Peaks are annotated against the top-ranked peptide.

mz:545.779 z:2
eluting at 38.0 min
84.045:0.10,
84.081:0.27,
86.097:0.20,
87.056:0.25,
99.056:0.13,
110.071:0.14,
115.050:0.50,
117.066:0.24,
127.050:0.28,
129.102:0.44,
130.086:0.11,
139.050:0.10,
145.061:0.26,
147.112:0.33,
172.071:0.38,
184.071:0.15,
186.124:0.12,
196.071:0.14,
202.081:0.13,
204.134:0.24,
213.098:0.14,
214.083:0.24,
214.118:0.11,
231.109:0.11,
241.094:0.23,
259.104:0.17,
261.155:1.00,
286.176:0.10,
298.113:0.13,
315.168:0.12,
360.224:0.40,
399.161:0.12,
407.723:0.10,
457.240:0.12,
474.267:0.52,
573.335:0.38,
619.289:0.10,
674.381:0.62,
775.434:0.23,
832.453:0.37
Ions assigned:
imm K-NH3: 84.08
a(2): 87.06
b(2): 115.05
int(GS-CO): 117.07
int(GS-H2O): 127.05
y(1)-H2O: 129.10
y(1)-NH3: 130.09
int(GS): 145.06
y(1): 147.11
b(3): 172.07
int(GGS-H2O): 184.07
y(2)-H2O: 186.12
int(GGS): 202.08
y(2): 204.13
int(VN): 214.12
a(4): 231.11
b(4)-H2O: 241.09
b(4): 259.10
y(3): 261.16
b(5)-H2O: 298.11
int(TVN): 315.17
y(4): 360.22
b(6)-H2O: 399.16
y(9)-H2O^2+: 407.72
y(5)-NH3: 457.24
y(5): 474.27
y(6): 573.34
y(7): 674.38
y(8): 775.43
y(9): 832.45
First choice: GGGSGTTVNVGGK (near certain, 99%)
Modified residues: none | Chemical formula: C43H75N15O18 | Calculated monoisotopic mass: 1089.5415 Da | Matched intensity: 86% | Order not shown by the fragments: none

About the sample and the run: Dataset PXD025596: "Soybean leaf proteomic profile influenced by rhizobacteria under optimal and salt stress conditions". The origin of the sample is Glycine max. Conditions of this sample: material: leaf; setting: growth chamber, vermiculite; time: 28 days after planting. Protein digestion was performed with trypsin. For these measurements the instrument was Q Exactive HF.